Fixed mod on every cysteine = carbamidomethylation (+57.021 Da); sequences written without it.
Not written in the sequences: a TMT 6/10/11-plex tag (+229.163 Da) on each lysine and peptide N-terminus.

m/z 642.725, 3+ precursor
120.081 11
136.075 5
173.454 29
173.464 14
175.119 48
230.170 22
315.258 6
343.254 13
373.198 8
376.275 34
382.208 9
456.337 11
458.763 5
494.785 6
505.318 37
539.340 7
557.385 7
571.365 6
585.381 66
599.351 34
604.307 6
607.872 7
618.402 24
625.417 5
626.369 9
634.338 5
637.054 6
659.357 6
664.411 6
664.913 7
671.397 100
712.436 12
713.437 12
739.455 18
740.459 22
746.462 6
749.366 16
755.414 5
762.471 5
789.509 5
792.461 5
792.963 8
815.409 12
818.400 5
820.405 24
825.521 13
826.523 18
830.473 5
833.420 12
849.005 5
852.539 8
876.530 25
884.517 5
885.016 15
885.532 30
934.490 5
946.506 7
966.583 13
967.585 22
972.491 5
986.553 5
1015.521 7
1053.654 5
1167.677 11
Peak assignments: -
Candidate: unknown
Measured neutral mass: 1925.153 Da

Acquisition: The sample analysed here came from Homo sapiens. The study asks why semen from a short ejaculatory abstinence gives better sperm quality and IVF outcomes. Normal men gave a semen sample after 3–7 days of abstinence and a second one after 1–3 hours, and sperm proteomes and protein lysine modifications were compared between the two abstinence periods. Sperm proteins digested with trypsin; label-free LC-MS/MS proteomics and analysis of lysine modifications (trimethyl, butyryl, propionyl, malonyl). Recorded for this sample: material: sperm from semen; clinical group: normal. The digest was prepared with trypsin. Mass spectrometer: Orbitrap Fusion. Fragmentation method: HCD.